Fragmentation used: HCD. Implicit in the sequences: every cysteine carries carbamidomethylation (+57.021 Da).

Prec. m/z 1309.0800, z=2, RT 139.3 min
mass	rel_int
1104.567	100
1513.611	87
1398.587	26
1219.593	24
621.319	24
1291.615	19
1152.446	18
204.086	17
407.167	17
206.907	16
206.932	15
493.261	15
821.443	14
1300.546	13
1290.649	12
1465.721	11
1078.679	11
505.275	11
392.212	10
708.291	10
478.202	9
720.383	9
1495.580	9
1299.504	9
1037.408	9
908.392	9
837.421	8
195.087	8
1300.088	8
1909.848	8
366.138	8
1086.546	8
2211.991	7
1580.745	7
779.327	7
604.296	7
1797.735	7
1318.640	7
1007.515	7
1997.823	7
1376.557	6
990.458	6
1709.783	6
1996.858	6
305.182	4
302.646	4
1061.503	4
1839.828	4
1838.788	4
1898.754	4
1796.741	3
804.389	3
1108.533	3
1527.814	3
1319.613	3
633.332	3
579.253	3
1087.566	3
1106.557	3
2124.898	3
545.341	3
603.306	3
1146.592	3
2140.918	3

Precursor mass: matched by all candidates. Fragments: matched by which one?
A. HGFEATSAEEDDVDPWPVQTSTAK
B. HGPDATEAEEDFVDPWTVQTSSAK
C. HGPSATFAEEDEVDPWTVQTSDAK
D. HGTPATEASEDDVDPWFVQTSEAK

B: HGPDATEAEEDFVDPWTVQTSSAK.

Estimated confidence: 0.99
Fragment matches:
m/z 305.182: y3
m/z 392.212: y4
m/z 493.261: y5
m/z 621.319: y6
m/z 720.383: y7
m/z 821.443: y8
m/z 1007.515: y9
m/z 1104.567: y10
m/z 1219.593: y11
m/z 1318.640: y12
m/z 1465.721: y13
m/z 1580.745: y14
m/z 1709.783: y15
m/z 1909.848: y17
m/z 195.087: b2
m/z 407.167: b4
m/z 478.202: b5
m/z 579.253: b6
m/z 708.291: b7
m/z 779.327: b8
m/z 908.392: b9
m/z 1037.408: b10
m/z 1152.446: b11
m/z 1299.504: b12
m/z 1398.587: b13
m/z 1513.611: b14
m/z 1796.741: b16
m/z 1996.858: b18
m/z 2124.898: b19
m/z 603.306: y6-H2O
m/z 604.296: y6-NH3
m/z 1086.546: y10-H2O
m/z 1061.503: y19-H2O++
m/z 1495.580: b14-H2O
m/z 1300.088: parent-H2O++
m/z 1797.735: b16 13C